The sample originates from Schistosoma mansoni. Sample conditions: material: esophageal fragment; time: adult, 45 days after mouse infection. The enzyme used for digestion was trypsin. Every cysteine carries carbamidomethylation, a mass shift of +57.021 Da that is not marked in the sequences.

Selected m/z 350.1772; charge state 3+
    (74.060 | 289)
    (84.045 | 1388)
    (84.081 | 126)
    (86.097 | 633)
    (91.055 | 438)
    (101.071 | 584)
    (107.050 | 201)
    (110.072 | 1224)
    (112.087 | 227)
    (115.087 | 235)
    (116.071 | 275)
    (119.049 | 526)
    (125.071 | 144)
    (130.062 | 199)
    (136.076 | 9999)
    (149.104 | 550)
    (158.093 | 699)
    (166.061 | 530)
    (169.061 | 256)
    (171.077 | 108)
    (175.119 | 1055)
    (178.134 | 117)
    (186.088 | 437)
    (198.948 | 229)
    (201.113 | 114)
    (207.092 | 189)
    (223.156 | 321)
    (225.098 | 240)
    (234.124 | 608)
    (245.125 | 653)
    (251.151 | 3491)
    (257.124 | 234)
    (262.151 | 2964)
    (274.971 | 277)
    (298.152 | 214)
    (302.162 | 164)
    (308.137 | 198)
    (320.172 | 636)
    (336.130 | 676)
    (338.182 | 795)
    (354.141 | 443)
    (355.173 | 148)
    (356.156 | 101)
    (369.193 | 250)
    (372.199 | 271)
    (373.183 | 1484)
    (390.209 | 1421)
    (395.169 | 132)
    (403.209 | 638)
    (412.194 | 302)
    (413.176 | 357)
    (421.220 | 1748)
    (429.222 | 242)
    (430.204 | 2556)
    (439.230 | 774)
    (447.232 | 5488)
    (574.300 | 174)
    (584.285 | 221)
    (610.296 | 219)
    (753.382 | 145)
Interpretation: LHSTYGQSR (99%)
Modified residues: none
Elemental formula: C44H69N15O15
Calculated monoisotopic mass: 1047.5098 Da
Intensity explained: 81%
Bonds covered: 7 of 8
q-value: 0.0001
Neutral mass: 1047.510 Da
Identified fragments:
m/z 74.06: imm. T
m/z 84.05: imm. Q-NH3
m/z 86.10: imm. L/I
m/z 101.07: imm. Q
m/z 110.07: imm. H
m/z 112.09: imm. R-NH3
m/z 136.08: imm. Y
m/z 158.09: y1-NH3
m/z 175.12: y1
m/z 186.09: GQ internal
m/z 223.16: a2
m/z 225.10: HS internal
m/z 245.13: y2-NH3
m/z 251.15: b2
m/z 262.15: y2
m/z 320.17: b3-H2O
m/z 338.18: b3
m/z 372.20: y3-H2O
m/z 373.18: y3-NH3
m/z 390.21: y3
m/z 421.22: b4-H2O
m/z 429.22: y4-H2O
m/z 430.20: y4-NH3
m/z 439.23: b4
m/z 447.23: y4
m/z 584.29: b5-H2O
m/z 610.30: y5